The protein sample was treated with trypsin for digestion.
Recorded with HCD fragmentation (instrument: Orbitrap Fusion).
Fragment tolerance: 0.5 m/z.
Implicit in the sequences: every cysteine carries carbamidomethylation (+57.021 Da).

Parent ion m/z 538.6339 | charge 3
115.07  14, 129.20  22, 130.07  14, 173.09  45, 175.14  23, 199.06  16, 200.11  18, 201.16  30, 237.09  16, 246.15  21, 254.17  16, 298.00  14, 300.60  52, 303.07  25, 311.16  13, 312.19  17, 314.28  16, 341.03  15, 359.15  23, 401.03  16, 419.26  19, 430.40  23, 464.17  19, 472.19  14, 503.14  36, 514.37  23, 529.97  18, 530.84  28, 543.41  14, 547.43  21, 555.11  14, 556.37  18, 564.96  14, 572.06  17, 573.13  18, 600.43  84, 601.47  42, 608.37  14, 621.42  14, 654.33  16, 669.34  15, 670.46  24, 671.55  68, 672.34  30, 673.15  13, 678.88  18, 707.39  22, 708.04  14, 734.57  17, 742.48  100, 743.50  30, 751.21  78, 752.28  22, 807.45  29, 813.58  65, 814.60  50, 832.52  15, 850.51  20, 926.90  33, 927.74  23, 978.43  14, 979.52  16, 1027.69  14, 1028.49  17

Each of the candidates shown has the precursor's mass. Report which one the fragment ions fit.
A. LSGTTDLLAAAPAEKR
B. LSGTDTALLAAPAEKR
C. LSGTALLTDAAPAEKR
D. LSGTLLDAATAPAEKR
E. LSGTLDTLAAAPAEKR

The answer is E, LSGTLDTLAAAPAEKR. Matches among the b and y ions: 15 for A, 12 for B, 14 for C, 13 for D and 19 for E.

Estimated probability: 0.99
Fragment matches: 175.14 -> y(1); 303.07 -> y(2); 503.14 -> y(4); 600.43 -> y(5); 671.55 -> y(6); 742.48 -> y(7); 813.58 -> y(8); 464.17 -> y(9) 2+; 1027.69 -> y(10); 514.37 -> y(10) 2+; 572.06 -> y(11) 2+; 678.88 -> y(13) 2+; 707.39 -> y(14) 2+; 751.21 -> y(15) 2+; 201.16 -> b(2); 359.15 -> b(4); 556.37 -> b(12) 2+; 547.43 -> b(12)-H2O 2+; 173.09 -> a(2); 601.47 -> y(5) M+1; 743.50 -> y(7) M+1